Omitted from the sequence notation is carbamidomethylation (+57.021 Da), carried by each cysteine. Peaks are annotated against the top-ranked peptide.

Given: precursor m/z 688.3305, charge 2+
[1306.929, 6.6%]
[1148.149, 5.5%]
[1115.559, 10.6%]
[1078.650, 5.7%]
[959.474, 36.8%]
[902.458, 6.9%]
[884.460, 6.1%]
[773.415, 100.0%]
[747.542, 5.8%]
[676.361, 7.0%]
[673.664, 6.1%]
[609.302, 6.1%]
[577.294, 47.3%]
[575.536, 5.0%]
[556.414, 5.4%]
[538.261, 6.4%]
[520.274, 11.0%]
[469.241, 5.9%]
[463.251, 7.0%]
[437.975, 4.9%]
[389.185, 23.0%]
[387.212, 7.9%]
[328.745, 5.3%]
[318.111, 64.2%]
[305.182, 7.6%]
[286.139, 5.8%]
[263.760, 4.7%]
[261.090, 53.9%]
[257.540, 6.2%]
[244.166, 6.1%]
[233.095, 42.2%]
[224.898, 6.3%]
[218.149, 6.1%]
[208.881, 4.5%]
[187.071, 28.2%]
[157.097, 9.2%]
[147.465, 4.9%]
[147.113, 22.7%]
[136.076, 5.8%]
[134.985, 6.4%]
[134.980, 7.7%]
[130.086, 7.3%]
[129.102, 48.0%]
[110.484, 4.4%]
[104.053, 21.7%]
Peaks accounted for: 147.113 = y1 +K | 218.149 = y2 +A | 305.182 = y3 +S | 463.251 = y5 +GT | 520.274 = y6 +G | 577.294 = y7 +G | 676.361 = y8 +V | 773.415 = y9 +P | 387.212 = y9^2+ | 902.458 = y10 +E | 959.474 = y11 +G | 1115.559 = y13 +GV | 261.090 = b2 +ME | 318.111 = b3 +G | 129.102 = y1-18 | 130.086 = y1-17 | 233.095 = a2 | 157.097 = GV internal | 187.071 = EG internal | 286.139 = EGV internal | 469.241 = PVGGGT internal | 104.053 = imm(M)
Putative IDs:
* MEGVGEPVGGGTSAK: 99%
Modifications: none
Precursor mass error: +1.1 ppm
Explained intensity: 79%
Precursor neutral mass: 1374.646 Da
Stretches of unproven order: M1-E2, G11-T12

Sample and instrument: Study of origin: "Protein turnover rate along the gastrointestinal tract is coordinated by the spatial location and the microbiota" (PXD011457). The material is from Mus musculus. Digestion was done with trypsin. The data were collected using HCD fragmentation.